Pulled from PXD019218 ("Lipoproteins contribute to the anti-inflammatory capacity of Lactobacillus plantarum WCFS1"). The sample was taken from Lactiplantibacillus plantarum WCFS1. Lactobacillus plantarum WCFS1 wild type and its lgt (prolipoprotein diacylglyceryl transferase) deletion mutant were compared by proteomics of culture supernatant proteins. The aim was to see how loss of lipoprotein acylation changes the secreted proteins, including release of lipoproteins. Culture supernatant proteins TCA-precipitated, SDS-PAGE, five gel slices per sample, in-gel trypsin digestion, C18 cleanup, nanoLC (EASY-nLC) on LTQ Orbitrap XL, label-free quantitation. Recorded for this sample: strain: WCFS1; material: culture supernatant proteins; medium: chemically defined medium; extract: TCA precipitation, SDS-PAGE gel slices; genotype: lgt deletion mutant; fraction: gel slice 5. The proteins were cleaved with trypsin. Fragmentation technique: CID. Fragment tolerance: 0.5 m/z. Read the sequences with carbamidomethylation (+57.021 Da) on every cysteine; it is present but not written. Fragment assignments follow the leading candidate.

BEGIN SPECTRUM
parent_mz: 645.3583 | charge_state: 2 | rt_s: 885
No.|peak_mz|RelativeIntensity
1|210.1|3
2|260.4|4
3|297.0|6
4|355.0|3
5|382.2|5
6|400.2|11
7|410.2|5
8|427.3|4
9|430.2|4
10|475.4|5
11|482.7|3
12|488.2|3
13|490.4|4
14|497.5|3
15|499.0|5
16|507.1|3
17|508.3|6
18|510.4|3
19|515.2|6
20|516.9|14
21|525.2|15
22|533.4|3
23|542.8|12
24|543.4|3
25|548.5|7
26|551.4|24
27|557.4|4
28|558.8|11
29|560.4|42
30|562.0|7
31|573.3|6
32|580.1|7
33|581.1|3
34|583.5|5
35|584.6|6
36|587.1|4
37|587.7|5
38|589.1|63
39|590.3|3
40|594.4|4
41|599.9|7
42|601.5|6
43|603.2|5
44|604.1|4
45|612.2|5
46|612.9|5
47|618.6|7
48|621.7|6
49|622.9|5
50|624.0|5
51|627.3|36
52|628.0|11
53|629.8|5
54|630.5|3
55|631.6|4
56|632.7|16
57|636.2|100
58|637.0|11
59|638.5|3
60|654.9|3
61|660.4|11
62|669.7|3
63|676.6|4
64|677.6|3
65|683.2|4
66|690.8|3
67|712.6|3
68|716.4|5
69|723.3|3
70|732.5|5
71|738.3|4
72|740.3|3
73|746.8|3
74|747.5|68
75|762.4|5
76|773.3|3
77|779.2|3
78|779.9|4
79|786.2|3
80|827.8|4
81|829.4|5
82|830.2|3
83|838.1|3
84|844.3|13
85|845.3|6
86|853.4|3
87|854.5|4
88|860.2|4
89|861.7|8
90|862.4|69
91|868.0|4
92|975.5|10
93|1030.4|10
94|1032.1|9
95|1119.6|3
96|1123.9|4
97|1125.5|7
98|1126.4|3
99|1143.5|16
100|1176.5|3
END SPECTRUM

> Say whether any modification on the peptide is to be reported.
None to report.

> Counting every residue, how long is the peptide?
13 residues.

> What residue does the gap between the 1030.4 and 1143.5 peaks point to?
The residue matching the gap of 113.1 is leucine or isoleucine (L/I), residue mass 113.1.

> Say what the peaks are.
precursor-H2O++ (636.2), y8 (862.4), y7 (747.5), y5 or y12++ (589.1), y11++ (560.4), y11-H2O++ (551.4), b12 (1143.5), b6-H2O (525.2), y10++ (516.9), y8-H2O (844.3), a5 (400.2), y6 (660.4), b11 (1030.4), y9 (975.5), b12-H2O (1125.5), b4-H2O (297.0), b7-H2O (612.2), b5-H2O (410.2), b8-H2O (683.2), y12 (1176.5), y11 (1119.6)

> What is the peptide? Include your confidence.
IGSGLDSANSKLK [0.99]